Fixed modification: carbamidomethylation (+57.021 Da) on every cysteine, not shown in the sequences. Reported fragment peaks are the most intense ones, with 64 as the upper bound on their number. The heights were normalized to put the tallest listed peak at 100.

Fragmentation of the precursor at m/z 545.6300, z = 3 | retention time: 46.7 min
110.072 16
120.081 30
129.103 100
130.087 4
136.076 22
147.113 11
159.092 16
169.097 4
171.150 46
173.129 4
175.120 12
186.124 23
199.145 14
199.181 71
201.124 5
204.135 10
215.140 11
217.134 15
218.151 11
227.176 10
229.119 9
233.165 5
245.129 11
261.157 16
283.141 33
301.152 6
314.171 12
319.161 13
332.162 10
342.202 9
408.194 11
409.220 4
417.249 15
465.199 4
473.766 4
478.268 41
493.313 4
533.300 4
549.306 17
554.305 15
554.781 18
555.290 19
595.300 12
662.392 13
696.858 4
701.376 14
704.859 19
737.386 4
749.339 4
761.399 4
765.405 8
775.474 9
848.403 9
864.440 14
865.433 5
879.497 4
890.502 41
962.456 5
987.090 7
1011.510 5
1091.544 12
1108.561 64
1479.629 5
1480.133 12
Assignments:
y1+	147.11
y2+	261.16
y4+	417.25
y5+	554.31
y6+	701.38
y7+	864.44
y8+	1011.51
y9+	1108.56
y9++	554.78
y12++	704.86
y13++	761.40
b2+	227.18
b3+	342.20
y1-H2O+	129.10
y1-NH3+	130.09
y9-NH3+	1091.54
a2+	199.18
N(+0.98)GK internal	301.15
PFY internal	408.19
PFYFHG internal	749.34
immonium H	110.07
immonium F	120.08
immonium Y	136.08
Match: LIN(+0.98)GKPFYFHGVNK
Confidence: 99%
Other candidates: none close
Modifications: deamidation on N3
Calculated monoisotopic mass: 1633.8617 Da
Precursor error: +4.0 ppm
From protein: Beta-glucuronidase (GUSB, P08236)
Location: 337-350

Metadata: The sample was taken from Homo sapiens. Precursors were fragmented using HCD.